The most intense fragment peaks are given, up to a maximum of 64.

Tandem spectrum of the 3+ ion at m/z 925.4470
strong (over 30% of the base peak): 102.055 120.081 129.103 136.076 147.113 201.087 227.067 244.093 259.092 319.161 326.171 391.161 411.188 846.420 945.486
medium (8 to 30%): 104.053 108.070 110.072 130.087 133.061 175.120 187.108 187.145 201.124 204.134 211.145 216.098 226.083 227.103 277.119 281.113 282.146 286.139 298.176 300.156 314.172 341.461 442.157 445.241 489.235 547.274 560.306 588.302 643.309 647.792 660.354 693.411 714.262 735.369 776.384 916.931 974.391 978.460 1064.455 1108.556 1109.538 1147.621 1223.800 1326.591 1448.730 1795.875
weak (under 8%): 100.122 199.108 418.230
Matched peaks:
- 147.11: y1 +K
- 204.13: y2 +G
- 319.16: y3 +D
- 418.23: y4 +V
- 547.27: y5 +E
- 660.35: y6 +I
- 846.42: y8 +AD
- 945.49: y9 +V
- 1108.56: y10 +Y
- 1795.88: y16
- 244.09: b2 +DQ
- 391.16: b3 +F
- 978.46: b8
- 129.10: y1-H2O
- 130.09: y1-NH3
- 187.11: y2-NH3
- 226.08: b2-H2O
- 227.07: b2-NH3
- 216.10: a2
- 199.11: int(PT)
- 201.12: int(TV)
- 227.10: int(PE)
- 277.12: int(FE)
- 286.14: int(VAD)
- 298.18: int(VPT)
- 300.16: int(ADI)
- 326.17: int(PEV)
- 445.24: int(PTVF)
- 489.24: int(PEVY)
- 588.30: int(PEVYV)
- 102.06: immonium E
- 120.08: immonium F
- 136.08: immonium Y
What it could be:
1. DQFPEVYVPTVFENYVADIEVDGK at M+1: probable
Mods: none; Formula: C128H185N27O42; Calculated monoisotopic mass: 2772.3170 Da; Matched intensity: 67%; Species: Homo sapiens

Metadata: The biological material was derived from Homo sapiens. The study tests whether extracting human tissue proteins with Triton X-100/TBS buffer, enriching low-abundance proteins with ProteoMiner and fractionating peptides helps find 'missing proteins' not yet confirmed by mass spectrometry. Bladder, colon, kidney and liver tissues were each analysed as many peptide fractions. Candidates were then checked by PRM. Sample details: material: kidney tissue; method: LC-MS/MS, Q Exactive HF. Proteolytic enzyme: trypsin. The fragmentation method was HCD.